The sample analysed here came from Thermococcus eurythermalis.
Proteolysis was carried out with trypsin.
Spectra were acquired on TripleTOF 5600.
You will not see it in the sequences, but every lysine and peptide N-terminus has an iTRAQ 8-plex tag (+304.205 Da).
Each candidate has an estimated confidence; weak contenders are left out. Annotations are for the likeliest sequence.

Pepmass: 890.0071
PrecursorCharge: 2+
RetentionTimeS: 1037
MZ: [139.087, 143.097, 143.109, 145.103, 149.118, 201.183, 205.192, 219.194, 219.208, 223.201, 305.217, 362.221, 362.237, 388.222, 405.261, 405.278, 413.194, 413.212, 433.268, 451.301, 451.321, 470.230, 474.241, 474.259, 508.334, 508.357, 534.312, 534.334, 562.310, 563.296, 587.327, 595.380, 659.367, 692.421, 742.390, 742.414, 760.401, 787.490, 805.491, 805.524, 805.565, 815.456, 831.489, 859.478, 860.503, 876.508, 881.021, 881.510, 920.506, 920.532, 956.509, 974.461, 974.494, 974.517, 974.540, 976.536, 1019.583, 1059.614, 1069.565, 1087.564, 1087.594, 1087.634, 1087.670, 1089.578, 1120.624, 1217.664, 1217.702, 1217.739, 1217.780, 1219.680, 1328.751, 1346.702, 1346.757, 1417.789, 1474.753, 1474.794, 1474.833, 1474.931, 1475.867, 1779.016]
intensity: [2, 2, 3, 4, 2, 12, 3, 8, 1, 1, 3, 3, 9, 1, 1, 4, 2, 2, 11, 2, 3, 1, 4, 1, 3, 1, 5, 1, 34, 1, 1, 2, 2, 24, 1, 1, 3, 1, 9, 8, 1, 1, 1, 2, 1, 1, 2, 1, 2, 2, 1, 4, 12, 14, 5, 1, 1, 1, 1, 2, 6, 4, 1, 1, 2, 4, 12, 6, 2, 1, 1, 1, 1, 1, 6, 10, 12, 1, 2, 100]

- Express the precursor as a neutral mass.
  (m/z − 1.00728) × 2 = 1778.000 Da.

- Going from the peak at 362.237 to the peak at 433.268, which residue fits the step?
  Gap: 71.031 | Match: alanine (A) | Residue mass: 71.037

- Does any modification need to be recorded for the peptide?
  Nope.

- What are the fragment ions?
  tag ion 305.217; b1 362.237; a2 405.278; b2 433.268; y1 451.321; y2 508.334; a3 534.312; b3 562.310; y3 595.380; b4 659.367; y4 692.421; b5-H2O 742.414; b5 760.401; y5-H2O 787.490; y5 805.524; a6 831.489; b6 859.478; precursor-H2O(2+) 881.021; precursor-NH3(2+) 881.510; y6 920.532; b7-H2O 956.509; b7 974.517; y7 1019.583; b8-H2O 1069.565; b8 1087.594; y8 1120.624; y9 1217.702; b11 1328.751; y10 1346.757; y11 1417.789; precursor 1779.016

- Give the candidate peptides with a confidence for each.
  {"GAEPTVDLPSGK": "99%"}

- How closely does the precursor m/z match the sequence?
  We calculate m/z 890.0090, so the error is -2.2 ppm.

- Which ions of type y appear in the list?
  y1, y2, y3, y4, y5, y6, y7, y8, y9, y10 and y11.

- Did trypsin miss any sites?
  Count: 0.